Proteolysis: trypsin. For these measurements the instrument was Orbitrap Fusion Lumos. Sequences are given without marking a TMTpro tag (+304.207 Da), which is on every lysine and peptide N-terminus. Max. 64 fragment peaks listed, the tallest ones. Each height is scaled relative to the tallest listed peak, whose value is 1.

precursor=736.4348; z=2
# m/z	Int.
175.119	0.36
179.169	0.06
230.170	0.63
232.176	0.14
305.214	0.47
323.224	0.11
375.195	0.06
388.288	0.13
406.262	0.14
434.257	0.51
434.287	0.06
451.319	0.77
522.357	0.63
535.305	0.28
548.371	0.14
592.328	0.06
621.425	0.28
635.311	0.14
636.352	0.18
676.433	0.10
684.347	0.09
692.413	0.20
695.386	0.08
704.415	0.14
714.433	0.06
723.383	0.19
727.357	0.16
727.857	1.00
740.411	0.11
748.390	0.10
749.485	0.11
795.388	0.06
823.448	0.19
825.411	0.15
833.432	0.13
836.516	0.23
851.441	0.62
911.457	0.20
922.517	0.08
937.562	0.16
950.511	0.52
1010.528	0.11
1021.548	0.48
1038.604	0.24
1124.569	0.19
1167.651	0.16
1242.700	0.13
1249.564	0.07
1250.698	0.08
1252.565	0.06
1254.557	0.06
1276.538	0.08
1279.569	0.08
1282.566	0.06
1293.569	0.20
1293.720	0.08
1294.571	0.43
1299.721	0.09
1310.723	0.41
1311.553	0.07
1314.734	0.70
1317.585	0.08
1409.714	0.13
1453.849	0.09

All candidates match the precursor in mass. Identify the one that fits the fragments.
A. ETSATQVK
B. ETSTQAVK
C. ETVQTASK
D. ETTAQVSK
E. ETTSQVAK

E fits best. Matched ions (b and y): 6 for A, 10 for B, 6 for C, 8 for D and 14 for E.

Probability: 99%
Peaks accounted for:
451.319,y1+
522.357,y2+
851.441,b5+
950.511,b6+
434.257,b1+
1021.548,b7+
305.214,tag ion
621.425,y3+
535.305,b2+
1038.604,y7+
836.516,y5+
723.383,b4+
823.448,a5+
636.352,b3+
937.562,y6+
406.262,a1+
833.432,b5-H2O+
749.485,y4+
922.517,a6+
695.386,a4+